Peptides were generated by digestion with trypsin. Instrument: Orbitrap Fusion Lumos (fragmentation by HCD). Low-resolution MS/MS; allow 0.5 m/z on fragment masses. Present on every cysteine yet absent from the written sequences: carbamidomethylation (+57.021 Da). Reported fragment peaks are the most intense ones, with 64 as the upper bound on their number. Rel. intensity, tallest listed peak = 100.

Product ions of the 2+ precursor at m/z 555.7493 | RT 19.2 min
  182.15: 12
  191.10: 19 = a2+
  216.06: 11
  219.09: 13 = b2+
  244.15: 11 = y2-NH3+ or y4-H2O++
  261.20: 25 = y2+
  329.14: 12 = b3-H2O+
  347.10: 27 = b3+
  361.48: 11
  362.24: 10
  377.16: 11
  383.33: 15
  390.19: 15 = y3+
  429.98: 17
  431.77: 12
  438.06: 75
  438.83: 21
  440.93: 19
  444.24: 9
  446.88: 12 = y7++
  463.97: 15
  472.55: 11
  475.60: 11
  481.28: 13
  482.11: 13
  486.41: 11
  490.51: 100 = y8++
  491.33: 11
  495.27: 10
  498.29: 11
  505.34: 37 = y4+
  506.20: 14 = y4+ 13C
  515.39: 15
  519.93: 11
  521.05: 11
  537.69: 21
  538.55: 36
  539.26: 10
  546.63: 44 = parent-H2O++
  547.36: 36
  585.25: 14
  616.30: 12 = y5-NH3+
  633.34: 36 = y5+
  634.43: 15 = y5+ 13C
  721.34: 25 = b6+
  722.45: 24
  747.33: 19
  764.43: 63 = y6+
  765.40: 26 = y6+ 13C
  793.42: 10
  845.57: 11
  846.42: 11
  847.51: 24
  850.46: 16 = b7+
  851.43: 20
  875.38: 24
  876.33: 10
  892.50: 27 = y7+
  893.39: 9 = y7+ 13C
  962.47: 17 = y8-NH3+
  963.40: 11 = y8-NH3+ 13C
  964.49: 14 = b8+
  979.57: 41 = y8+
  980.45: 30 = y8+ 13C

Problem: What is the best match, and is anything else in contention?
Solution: MSQMKDENK
P(correct): 99%

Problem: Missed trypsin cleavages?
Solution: 1 (after K5).

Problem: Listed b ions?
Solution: b2, b3, b6, b7 and b8.

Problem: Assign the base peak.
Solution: m/z 490.51 = y8++; the last 8 residues (SQMKDENK), charge 2+.

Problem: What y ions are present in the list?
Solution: y2, y3, y4, y5, y6, y7 and y8.